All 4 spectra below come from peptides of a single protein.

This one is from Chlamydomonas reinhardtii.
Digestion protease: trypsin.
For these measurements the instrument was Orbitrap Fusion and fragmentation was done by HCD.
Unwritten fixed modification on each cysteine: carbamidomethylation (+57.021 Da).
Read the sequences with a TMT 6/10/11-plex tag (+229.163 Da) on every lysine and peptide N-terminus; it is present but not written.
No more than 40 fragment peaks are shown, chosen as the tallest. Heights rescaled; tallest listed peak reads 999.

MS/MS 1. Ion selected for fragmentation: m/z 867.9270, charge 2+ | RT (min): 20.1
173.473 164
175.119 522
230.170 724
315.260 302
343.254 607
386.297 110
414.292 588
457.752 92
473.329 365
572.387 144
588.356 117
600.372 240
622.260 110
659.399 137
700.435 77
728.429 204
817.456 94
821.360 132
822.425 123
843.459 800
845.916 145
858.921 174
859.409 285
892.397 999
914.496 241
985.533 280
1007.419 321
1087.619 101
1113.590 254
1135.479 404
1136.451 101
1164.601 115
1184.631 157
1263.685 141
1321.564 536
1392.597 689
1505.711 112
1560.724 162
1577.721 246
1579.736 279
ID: LAWQDAAQACTDR 0.99
What each peak is:
892.397 y8
843.459 b5
230.170 whole tag
1392.597 y12
343.254 b1
414.292 b2
1321.564 y11
175.119 y1
1135.479 y10
1007.419 y9
315.260 a1
859.409 p-NH3^2
985.533 b7
1113.590 b8
914.496 b6
600.372 b3
728.429 b4
858.921 p-H2O^2
1560.724 b12
1184.631 b9
821.360 y7
622.260 y5
386.297 a2
700.435 a4

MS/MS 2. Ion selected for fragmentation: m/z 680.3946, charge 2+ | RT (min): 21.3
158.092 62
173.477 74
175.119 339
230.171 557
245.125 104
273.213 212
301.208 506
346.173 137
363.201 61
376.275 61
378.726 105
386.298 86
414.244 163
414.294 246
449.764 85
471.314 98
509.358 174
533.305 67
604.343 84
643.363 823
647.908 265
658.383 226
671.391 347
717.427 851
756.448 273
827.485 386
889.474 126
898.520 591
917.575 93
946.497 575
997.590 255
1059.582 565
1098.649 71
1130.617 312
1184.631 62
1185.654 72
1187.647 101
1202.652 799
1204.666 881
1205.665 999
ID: ALGGDLAAVTSR 0.99
What each peak is:
717.427 y7
643.363 b5
898.520 b8
946.497 y10
1059.582 y11
230.171 whole tag
301.208 b1
827.485 b7
671.391 p-H2O^2
175.119 y1
756.448 b6
997.590 b9
414.294 b2
273.213 a1
346.173 y3-NH3
889.474 y9
245.125 y2-NH3
471.314 b3
386.298 a2
604.343 y6
533.305 y5
158.092 y1-NH3
363.201 y3

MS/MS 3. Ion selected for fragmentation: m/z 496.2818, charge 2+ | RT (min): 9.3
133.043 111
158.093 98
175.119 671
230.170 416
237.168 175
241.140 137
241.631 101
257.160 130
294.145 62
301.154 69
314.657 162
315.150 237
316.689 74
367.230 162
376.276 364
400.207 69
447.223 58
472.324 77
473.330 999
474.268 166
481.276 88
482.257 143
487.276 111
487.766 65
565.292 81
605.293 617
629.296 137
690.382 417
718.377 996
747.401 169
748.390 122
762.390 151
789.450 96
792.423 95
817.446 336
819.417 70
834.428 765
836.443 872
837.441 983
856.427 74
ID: GCTGLVR 0.90
What each peak is:
718.377 b5
175.119 y1
605.293 b4
690.382 a5
230.170 whole tag
817.446 b6
257.160 y2-NH3
133.043 C(cam) immonium
487.276 p-H2O^2
158.093 y1-NH3
789.450 a6
487.766 p-NH3^2
447.223 b2

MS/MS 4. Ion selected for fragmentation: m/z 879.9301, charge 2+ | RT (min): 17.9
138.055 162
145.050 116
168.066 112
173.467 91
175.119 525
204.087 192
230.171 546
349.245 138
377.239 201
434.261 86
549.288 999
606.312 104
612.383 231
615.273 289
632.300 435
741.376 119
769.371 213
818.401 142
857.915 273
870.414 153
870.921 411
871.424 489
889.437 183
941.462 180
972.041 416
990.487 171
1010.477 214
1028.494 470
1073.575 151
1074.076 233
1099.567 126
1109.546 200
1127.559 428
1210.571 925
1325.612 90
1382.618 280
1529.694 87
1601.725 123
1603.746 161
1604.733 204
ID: FGDGYTASVPTSGDR 0.99
What each peak is:
549.288 b3
1210.571 y12
230.171 whole tag
175.119 y1
871.424 p-NH3^2
1028.494 b8
632.300 y6
1127.559 b9
870.921 p-H2O^2
615.273 y6-NH3
1382.618 y14
1010.477 b8-H2O
769.371 b5
377.239 b1
1109.546 b9-H2O
889.437 y9
941.462 b7
990.487 y10
870.414 b6
818.401 y8
349.245 a1
1099.567 a9
741.376 a5
606.312 b4
434.261 b2

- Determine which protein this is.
  Chitinase (CHLRE_01g002787v5, A0A2K3E4S5).